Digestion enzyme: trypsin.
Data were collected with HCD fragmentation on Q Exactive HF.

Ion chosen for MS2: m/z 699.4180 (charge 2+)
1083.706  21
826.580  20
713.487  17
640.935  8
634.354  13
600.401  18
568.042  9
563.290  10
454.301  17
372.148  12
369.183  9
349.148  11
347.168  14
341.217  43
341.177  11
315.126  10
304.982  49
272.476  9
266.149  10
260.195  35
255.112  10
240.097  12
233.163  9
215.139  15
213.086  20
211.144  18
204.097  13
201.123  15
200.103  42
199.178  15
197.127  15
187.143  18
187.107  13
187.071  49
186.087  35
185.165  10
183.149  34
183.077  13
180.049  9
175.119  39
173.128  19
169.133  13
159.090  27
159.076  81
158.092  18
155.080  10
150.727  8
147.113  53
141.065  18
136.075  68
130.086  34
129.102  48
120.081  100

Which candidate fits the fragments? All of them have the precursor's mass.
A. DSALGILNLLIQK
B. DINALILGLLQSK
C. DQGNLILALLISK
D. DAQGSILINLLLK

It is D, DAQGSILINLLLK.

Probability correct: 99%
Matched peaks: 159.076 (a2+), 147.113 (y1+), 187.071 (b2+), 129.102 (y1-H2O+), 341.217 (int. LIN), 260.195 (y2+), 130.086 (y1-NH3+), 1083.706 (y10+), 826.580 (y7+), 600.401 (y5+), 454.301 (int. ILIN), 713.487 (y6+), 372.148 (b4+), 315.126 (b3+)